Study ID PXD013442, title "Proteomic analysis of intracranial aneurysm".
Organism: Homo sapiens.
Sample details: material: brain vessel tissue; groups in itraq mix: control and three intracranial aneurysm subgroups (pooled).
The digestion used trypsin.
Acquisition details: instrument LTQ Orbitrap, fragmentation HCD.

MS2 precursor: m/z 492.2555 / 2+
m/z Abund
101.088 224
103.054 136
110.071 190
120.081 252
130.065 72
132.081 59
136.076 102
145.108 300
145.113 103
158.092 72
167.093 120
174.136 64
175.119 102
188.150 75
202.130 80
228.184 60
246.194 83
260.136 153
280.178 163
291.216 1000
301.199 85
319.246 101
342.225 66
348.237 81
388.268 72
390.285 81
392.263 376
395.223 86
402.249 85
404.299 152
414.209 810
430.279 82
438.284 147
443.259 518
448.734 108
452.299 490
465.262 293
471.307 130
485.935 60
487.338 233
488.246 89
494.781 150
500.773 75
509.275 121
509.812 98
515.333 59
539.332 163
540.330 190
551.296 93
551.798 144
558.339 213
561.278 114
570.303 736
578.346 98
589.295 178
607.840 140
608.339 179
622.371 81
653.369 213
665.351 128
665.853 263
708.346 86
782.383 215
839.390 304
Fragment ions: y1 at 175.119; y4 at 570.303; y6 at 782.383; b1 at 202.130; b3 at 414.209; b4 at 561.278; b5 at 708.346; y1-NH3 at 158.092; a1 at 174.136; imm F at 120.081; whole tag at 145.108
Proposed peptides:
1. (+144.10)-GPDFFTR - high, 98%
Molecular formula: C43[13C]3H66N11[15N]O12; Share of listed intensity explained: 24%; Species: Homo sapiens; Order taken from the database: P2-D3